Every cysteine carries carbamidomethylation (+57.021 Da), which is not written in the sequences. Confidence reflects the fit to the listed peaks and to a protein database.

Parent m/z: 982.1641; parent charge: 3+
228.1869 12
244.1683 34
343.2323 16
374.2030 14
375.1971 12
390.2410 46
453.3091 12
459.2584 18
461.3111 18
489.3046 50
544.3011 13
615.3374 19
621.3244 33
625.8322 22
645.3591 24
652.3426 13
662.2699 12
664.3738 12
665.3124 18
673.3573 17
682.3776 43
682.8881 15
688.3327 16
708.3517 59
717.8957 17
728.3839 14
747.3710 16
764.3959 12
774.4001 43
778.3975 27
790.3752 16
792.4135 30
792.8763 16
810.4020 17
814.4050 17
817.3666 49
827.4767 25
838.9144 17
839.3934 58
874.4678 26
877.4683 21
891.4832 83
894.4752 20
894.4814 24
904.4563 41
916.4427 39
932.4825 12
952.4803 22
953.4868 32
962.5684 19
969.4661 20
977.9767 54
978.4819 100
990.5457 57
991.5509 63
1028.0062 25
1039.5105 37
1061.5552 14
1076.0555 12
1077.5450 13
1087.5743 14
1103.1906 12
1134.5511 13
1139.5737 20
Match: ILYVSSEVVPYLAENEVSLMSYDVPK
Estimated confidence: fairly high
Competing matches: nothing close
Mods: none | Calculated mass: 2943.4827 Da | Cleavages seen: 12 of 25 | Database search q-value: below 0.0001 | From protein: starch synthase (glgA_2, A0A1G5CD06) | Protein positions: 6-31 | Order not fixed by the main ion series: I1-Y3, S5-E7, P10-V17, Y22-D23, P25-K26
Annotated peaks:
244.1683 → y2
343.2323 → y3
390.2410 → b3
459.2584 → int(VVPY)
461.3111 → a4
489.3046 → b4
621.3244 → y5
645.3591 → b6-H2O
688.3327 → int(PYLAEN)
708.3517 → y6
774.4001 → b7-H2O
792.4135 → b7
838.9144 → y15-H2O 2+
839.3934 → y7
891.4832 → b8
952.4803 → y8
969.4661 → y17-NH3 2+
977.9767 → y17 2+
978.4819 → y17 2+ isotope
990.5457 → b9
991.5509 → b9 isotope
1039.5105 → y9

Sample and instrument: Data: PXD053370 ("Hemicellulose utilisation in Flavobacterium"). The origin of the sample is Flavobacterium sp. F52. Sample details: material: whole cells; medium: minimal A medium with glucose. Digestion: trypsin. Mass spectrometer: Orbitrap Fusion.